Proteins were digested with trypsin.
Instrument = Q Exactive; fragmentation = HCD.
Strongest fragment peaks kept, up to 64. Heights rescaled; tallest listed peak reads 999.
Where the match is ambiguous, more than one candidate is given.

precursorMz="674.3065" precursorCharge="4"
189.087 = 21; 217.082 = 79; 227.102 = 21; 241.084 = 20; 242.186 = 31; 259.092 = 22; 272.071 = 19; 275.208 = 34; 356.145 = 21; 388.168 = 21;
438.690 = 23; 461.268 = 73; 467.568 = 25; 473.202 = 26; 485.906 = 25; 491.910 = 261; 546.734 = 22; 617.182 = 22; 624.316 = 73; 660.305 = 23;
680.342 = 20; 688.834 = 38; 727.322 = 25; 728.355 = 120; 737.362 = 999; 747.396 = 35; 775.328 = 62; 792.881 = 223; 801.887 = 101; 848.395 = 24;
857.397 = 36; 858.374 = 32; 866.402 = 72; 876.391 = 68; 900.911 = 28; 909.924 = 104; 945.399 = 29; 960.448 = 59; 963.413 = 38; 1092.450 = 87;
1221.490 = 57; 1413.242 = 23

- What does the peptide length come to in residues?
  It contains 22 residues.

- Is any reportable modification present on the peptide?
  Yes. Modification entry: carbamidomethylation on C4 and a diglycine remnant of ubiquitin on K14.

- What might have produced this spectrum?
  LKEC(cam)EDTSEEPEEK(gg)EGTQGEKK
Match confidence: 99%

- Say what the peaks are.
  189.087 is int(TS), 217.082 is int(DT), 227.102 is int(EP), 241.084 is int(EE-18), 242.186 is b(2), 259.092 is int(EE), 275.208 is y(2), 356.145 is int(EEP), 388.168 is b(6)(2+), 438.690 is b(7)(2+), 461.268 is y(4), 473.202 is b(8)-18(2+), 491.910 is y(12)(3+), 546.734 is b(9)(2+), 624.316 is y(10)(2+), 660.305 is b(5), 688.834 is y(11)(2+), 727.322 is int(PEEK(gg)E), 728.355 is y(12)-18(2+), 737.362 is y(12)(2+), 747.396 is y(7), 775.328 is b(6), 792.881 is y(13)-18(2+), 801.887 is y(13)(2+), 857.397 is y(14)-18(2+), 858.374 is b(7)-18, 866.402 is y(14)(2+), 876.391 is b(7), 900.911 is y(15)-18(2+), 909.924 is y(15)(2+), 945.399 is b(8)-18, 960.448 is y(16)(2+), 963.413 is b(8), 1092.450 is b(9), 1221.490 is b(10)

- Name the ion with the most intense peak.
  Peak at m/z 737.362, assigned y(12)(2+): the last 12 residues (PEEKEGTQGEKK), charge 2+.

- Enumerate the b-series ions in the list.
  b2, b5, b6, b7, b8, b9 and b10.

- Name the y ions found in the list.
  y2, y4, y7, y10, y11, y12, y13, y14, y15 and y16.